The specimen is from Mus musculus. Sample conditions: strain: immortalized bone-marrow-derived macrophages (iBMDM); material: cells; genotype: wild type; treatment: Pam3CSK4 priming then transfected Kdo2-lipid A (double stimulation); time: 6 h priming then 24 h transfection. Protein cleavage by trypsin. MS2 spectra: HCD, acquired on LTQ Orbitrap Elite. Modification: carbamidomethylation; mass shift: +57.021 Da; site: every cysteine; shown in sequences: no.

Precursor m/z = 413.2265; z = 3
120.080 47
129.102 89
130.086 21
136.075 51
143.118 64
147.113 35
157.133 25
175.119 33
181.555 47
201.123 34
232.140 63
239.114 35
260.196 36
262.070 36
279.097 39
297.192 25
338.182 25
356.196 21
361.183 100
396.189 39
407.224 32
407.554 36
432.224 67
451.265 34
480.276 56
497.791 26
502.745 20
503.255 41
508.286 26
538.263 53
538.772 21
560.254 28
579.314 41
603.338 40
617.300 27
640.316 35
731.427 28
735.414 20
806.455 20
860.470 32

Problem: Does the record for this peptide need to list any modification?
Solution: No, none.

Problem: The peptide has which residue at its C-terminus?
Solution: It is arginine (R).

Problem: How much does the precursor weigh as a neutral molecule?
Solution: A neutral mass of 1236.658 Da follows from (m/z − 1.00728) × 3.

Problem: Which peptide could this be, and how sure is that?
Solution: GITHVLNAAEGR - 99%

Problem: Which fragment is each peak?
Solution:
ion	m/z
a2	143.118
y1	175.119
y2	232.140
THV internal	338.182
y3	361.183
prec-H2O^3	407.224
prec-NH3^3	407.554
y4	432.224
ITHV internal	451.265
y5	503.255
b5	508.286
y6	617.300
b7	735.414
b8	806.455
b9-NH3	860.470